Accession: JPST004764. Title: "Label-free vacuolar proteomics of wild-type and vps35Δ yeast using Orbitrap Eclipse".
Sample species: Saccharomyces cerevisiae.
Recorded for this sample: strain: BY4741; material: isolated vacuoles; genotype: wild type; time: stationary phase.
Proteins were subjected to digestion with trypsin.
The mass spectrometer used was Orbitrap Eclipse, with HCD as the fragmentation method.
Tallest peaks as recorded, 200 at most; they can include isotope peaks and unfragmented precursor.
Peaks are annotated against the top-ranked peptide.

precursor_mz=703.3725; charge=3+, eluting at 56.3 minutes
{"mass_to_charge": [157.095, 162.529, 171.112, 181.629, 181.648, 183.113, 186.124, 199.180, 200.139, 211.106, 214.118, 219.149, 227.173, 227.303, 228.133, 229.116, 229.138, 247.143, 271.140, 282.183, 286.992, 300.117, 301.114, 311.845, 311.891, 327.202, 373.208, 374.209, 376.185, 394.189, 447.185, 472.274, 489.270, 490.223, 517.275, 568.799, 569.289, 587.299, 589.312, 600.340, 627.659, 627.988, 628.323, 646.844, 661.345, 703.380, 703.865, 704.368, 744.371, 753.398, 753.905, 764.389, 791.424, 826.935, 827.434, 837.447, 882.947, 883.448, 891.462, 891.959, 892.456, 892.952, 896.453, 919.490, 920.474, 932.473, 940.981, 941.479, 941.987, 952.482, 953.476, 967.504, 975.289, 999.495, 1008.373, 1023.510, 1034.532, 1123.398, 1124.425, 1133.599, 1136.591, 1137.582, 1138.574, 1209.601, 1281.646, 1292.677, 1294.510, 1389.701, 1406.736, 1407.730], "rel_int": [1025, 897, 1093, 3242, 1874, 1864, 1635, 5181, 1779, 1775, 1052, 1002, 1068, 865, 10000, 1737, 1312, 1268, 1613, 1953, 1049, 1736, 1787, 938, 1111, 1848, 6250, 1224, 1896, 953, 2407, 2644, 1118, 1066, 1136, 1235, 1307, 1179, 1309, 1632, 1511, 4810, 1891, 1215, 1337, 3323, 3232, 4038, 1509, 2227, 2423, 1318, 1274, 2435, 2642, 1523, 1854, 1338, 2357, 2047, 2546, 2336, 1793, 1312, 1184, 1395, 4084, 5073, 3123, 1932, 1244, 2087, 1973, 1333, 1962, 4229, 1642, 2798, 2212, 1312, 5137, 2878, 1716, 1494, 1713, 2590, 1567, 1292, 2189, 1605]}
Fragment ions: 373.208 -> y3 +PEK; 472.274 -> y4 +V; 587.299 -> y5 +D; 837.447 -> y7 +HI; 952.482 -> y8 +D; 1023.510 -> y9 +A; 1136.591 -> y10 +I; 568.799 -> y10++; 1292.677 -> y12 +GV; 646.844 -> y12++; 1406.736 -> y13 +N; 753.398 -> y14++ +V; 826.935 -> y15++ +F; 891.462 -> y16++ +E; 940.981 -> y17++ +V; 627.659 -> y17+++; 228.133 -> b2 +IN; 327.202 -> b3 +V; 569.289 -> y5-H2O; 1389.701 -> y13-NH3; 882.947 -> y16-NH3++; 932.473 -> y17-NH3++; 211.106 -> b2-NH3; 200.139 -> a2; 157.095 -> int(GV); 186.124 -> int(NV-CO); 214.118 -> int(NV); 219.149 -> int(FV-CO); 229.116 -> int(VE); 247.143 -> int(FV); 271.140 -> int(VNG); 376.185 -> int(VEF); 229.138 -> b2 iso1; 374.209 -> y3 iso1; 753.905 -> y14++ iso1; 827.434 -> y15++ iso1; 883.448 -> y16-NH3++ iso1; 891.959 -> y16++ iso1; 892.456 -> y16++ iso2; 892.952 -> y16++ iso3; 941.479 -> y17++ iso1; 941.987 -> y17++ iso2; 1407.730 -> y13 iso1
Peptide matches:
1. INVEFVNGVIADHIDVPEK: 99%
Mods: none; Chemical formula: C95H150N24O30; Calculated monoisotopic mass: 2107.0950 Da; Mass error: +0.3 ppm; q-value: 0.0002; From protein: Vacuolar protein sorting-associated protein IST1 (IST1, P53843); Protein positions: 136-154; Observed mass: 2107.096 Da; Residues whose order the peaks leave open: I1-N2, G8-V9, H13-I14, P17-K19